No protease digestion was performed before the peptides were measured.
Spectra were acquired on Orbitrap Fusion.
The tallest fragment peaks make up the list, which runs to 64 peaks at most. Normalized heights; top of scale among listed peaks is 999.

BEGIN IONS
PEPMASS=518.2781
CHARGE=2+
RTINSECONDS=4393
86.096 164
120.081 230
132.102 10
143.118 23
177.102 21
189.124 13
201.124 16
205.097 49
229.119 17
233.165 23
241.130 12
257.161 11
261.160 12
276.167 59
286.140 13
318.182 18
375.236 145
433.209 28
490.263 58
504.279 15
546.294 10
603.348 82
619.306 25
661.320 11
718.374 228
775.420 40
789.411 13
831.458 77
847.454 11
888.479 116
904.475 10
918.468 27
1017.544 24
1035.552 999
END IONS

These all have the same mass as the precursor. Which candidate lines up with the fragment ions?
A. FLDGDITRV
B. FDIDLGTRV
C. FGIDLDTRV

It's C: FGIDLDTRV. Matched b and y fragment ions: 7 for A, 4 for B and 12 for C.

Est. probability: 99%
Annotation: immonium L/I = 86.096 | immonium F = 120.081 | a2 = 177.102 | internal ID-CO = 201.124 | b2 = 205.097 | internal ID = 229.119 | y2-NH3 = 257.161 | internal GID = 286.140 | b3 = 318.182 | y3 = 375.236 | b4 = 433.209 | y4 = 490.263 | b5 = 546.294 | y5 = 603.348 | b6 = 661.320 | y6 = 718.374 | y7 = 831.458 | y8 = 888.479 | b8 = 918.468 | precursor = 1035.552
Probably mixed in: FLDKELTGL (2+, m/z 518.29): y1 = 132.102 | y2 = 189.124 | b2 = 261.160 | b4 = 504.279 | y7 = 775.420 | b7 = 847.454 | b8 = 904.475